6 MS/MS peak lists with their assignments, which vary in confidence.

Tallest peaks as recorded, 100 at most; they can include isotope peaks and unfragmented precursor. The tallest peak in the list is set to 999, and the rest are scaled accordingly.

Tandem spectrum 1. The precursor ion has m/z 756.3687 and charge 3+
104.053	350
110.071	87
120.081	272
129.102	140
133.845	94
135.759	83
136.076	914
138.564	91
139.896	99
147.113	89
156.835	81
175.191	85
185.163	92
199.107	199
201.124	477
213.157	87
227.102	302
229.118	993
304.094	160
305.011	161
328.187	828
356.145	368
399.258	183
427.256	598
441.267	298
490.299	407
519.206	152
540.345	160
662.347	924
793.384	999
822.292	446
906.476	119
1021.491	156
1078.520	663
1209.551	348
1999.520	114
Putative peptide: VEVVIPEEYMGDIMGDITSR[+14.0157] (more likely than not); alternatively VEVVIPEEYMGDIMGD[+14.0157]ITSR (less likely)
Assigned peaks, taking the likeliest candidate: y4 490.299; y6 662.347; y7 793.384; y8 906.476; y9 1021.491; y10 1078.520; y11 1209.551; b2 229.118; b3 328.187; b4 427.256; b5 540.345; a2 201.124; a4 399.258; PE-28 internal 199.107; PE internal 227.102; MGD internal 304.094; PEE internal 356.145; EVVI internal 441.267; PEEY internal 519.206; imm. M 104.053; imm. Y 136.076

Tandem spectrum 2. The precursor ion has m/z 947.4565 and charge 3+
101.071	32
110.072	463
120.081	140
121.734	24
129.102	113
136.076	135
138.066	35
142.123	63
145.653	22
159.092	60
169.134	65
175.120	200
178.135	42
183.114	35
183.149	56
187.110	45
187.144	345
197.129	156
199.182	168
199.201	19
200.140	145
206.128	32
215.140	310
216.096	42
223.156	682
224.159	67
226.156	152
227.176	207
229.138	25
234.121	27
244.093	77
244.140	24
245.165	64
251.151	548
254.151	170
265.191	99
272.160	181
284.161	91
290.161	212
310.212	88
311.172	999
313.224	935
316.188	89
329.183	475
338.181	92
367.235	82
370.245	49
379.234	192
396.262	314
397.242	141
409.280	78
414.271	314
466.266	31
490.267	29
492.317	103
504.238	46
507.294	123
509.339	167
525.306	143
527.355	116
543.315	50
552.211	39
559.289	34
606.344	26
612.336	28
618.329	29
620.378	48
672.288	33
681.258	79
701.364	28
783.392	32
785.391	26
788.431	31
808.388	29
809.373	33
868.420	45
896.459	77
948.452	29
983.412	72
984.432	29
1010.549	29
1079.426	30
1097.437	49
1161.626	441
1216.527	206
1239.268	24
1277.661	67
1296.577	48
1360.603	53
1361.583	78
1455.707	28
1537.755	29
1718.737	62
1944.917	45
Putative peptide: none found

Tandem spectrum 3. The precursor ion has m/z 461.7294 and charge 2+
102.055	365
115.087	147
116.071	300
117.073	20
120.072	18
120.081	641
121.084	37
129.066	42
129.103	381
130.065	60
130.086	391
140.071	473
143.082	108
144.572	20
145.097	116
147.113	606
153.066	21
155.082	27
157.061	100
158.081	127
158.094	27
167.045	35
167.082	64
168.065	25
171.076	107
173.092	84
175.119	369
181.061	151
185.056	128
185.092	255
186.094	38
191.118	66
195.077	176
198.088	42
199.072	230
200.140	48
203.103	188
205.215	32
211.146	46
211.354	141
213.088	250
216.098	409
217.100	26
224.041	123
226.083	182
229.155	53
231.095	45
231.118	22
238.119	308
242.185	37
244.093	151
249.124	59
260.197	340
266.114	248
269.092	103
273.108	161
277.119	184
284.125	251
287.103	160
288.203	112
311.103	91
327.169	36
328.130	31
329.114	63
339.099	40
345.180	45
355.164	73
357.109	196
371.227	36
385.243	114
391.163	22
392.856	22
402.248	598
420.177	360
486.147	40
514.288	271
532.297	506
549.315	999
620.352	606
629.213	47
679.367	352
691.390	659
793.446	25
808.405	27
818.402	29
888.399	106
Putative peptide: NEFEE[+14.0157]IK (about even); alternatively NEFE[+14.0157]EIK (less likely)
Assigned peaks, taking the likeliest candidate: y1 147.113; y2 260.197; y4 532.297; y5 679.367; y6 808.405; b2 244.093; b3 391.163; y1-18 129.103; y1-17 130.086; y2-18 242.185; y3-18 385.243; y4-18 514.288; b2-18 226.083; a2 216.098; FEE[+14.0157] internal 420.177; imm. E 102.055; imm. F 120.081; imm. F isotope 121.084; a2 isotope 217.100

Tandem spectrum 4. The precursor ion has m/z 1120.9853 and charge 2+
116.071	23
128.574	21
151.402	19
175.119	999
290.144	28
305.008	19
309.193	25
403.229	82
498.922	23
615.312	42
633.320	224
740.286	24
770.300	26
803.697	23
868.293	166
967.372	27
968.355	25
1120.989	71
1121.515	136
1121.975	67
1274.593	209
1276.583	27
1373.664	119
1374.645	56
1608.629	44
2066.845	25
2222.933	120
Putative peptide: ASENAEIDVPQAMVDTELDR with a calcium ion in place of two protons (+37.947 Da) (unlocalised) (about even)
Assigned peaks: y1 175.119; y2 290.144; y3 403.229; y5 633.320; y11 1274.593; y12 1373.664; b8 868.293; b9 967.372; b15 1608.629; b19 2066.845; y5-18 615.312

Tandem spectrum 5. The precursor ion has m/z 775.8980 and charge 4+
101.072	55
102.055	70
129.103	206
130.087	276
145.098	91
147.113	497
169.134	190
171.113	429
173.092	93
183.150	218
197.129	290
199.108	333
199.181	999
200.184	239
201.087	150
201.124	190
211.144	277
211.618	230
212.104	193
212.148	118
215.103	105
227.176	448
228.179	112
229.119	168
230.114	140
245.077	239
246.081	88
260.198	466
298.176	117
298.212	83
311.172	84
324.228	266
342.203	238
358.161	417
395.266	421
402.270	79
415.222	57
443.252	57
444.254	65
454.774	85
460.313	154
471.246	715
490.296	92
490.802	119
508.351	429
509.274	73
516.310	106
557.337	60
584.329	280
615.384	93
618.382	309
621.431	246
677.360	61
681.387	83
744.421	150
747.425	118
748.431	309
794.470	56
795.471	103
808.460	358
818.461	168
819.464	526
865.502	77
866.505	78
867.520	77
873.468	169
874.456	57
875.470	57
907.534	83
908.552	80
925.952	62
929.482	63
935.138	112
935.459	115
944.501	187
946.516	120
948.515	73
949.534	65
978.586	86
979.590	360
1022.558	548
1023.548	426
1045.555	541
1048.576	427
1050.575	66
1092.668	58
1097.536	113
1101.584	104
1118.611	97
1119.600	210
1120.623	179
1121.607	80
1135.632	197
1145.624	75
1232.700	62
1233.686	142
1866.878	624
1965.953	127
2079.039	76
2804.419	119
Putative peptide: VPTPNVSLVDLVAELNQEVTAEEVNAALK with a calcium ion in place of two protons (+37.947 Da) (unlocalised) (highly likely)
Assigned peaks: y1 147.113; y2 260.198; y4 402.270; y5 516.310; y6 615.384; y7 744.421; y8 873.468; y9 944.501; y10 1045.555; y17 1866.878; y18 1965.953; y19 2079.039; y20^2 1097.536; b2 197.129; b3 298.176; b5 509.274; b8 808.460; b9 907.534; b10 1022.558; b11 1135.632; y1-18 129.103; y1-17 130.087; b7-18 677.360; b11-17 1118.611; a2 169.134; PNV internal 311.172; EEV internal 358.161; SLVD internal 415.222; imm. Q 101.072; imm. E 102.055

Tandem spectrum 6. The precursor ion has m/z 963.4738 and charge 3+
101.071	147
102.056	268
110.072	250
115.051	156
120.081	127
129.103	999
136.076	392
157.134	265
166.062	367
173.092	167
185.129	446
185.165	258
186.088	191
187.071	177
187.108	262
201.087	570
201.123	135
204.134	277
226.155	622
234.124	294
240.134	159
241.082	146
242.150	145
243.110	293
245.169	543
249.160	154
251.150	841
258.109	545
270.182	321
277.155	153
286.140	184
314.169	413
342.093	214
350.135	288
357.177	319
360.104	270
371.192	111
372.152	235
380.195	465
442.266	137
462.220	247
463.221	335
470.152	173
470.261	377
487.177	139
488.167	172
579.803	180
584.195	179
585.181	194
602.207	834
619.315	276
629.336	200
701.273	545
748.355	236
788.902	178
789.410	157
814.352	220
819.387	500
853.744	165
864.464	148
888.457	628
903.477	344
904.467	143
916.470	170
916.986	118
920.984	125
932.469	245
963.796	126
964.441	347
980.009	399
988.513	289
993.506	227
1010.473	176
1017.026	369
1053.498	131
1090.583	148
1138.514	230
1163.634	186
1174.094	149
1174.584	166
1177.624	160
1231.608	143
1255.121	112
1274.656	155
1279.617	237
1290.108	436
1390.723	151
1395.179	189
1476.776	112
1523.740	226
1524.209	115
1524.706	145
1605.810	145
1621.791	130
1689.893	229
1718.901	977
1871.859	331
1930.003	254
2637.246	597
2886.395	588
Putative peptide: IHEMEEQLQKEEAEFITNLLEEGK selected as M+1 (highly likely)
Assigned peaks: y2 204.134; y4 462.220; y8 903.477; y10 1163.634; y14 1621.791; y22 2637.246; b2 251.150; b3 380.195; b8 1010.473; b9 1138.514; b15 1871.859; y1-18 129.103; y2-17 187.108; y11-18 1274.656; imm. Q 101.071; imm. E 102.056; imm. H 110.072; imm. F 120.081

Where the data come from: Taxon: Bacillus subtilis subsp. subtilis str. 168. Digestion protease: trypsin. Data acquired on Q Exactive.